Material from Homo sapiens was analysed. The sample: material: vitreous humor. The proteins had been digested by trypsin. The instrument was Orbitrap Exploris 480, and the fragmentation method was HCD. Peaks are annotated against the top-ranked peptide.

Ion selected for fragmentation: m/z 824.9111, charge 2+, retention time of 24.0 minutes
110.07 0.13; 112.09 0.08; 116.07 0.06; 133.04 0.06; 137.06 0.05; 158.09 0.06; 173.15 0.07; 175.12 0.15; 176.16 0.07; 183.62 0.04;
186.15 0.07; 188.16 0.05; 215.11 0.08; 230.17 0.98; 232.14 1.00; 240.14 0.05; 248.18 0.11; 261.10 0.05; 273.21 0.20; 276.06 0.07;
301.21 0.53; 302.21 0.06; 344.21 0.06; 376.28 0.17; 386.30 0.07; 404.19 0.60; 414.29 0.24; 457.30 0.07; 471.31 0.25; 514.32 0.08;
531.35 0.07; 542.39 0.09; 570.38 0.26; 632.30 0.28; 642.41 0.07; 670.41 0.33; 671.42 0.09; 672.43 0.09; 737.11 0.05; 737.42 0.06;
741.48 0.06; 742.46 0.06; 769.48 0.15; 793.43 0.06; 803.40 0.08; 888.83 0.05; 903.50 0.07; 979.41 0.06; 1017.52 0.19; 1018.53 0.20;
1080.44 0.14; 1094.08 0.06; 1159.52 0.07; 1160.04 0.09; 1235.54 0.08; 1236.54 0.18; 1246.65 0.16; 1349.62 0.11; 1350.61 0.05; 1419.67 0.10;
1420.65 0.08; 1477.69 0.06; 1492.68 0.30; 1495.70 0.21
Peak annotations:
- imm. R-NH3, 112.09
- imm. C(cam), 133.04
- y(1)-NH3, 158.09
- y(1), 175.12
- y(2)-NH3, 215.11
- whole tag, 230.17
- y(2), 232.14
- a(1), 273.21
- internal C(cam)D, 276.06
- b(1), 301.21
- a(2), 386.30
- y(4), 404.19
- b(2), 414.29
- b(3), 471.31
- a(4), 542.39
- b(4), 570.38
- y(6), 632.30
- b(5), 671.42
- b(6), 742.46
- b(8), 1017.52
- b(8) M+1, 1018.53
- y(12), 1235.54
First choice: (tmt)-AIGVTAC(cam)DIDGDGR (confidence 0.99)
Modifications: a TMT 6/10/11-plex tag on the N-terminus and carbamidomethylation on C7
Chemical formula: C64[13C]4H114N19[15N]O25S
Explained intensity: 58%
From protein: Cartilage acidic protein 1 (CRTAC1, Q9NQ79)
Location: 114-127
Taxon: Homo sapiens
Observed mass: 1647.808 Da
Termini: one end was not made by the enzyme
Order taken from the database: C7-D8, I9-D10, G11-D12